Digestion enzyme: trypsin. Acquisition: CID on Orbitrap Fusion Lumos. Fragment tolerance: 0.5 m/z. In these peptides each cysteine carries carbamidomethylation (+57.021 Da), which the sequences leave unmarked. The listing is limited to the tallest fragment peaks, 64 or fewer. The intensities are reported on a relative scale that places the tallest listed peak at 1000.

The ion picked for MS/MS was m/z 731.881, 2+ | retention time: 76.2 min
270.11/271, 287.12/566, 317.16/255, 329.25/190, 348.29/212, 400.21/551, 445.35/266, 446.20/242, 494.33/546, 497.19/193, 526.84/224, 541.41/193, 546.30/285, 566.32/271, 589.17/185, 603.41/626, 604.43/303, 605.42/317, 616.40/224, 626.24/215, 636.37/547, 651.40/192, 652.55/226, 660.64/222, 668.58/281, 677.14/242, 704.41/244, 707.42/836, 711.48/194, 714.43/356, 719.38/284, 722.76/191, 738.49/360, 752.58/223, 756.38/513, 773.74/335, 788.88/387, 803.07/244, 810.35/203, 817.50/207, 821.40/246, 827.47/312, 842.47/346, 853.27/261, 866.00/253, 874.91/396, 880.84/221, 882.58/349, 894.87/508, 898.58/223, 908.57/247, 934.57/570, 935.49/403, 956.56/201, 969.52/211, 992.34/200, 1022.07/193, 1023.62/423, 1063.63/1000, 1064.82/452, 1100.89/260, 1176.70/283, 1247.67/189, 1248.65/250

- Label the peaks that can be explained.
    1063.63 y10
  707.42 y7
  934.57 y9
  287.12 b3
  400.21 b4
  636.37 y6
  494.33 y4
  756.38 b7
  1064.82 y10 M+1
  935.49 y9 M+1
  827.47 b8
  1176.70 y11
  270.11 b3-NH3
  898.58 b9
  626.24 b6-NH3
  969.52 b10
  810.35 b8-NH3
  329.25 y3-H2O
  1247.67 y12

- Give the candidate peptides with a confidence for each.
  SQAIENLAAAFEAK
Certainty: very strong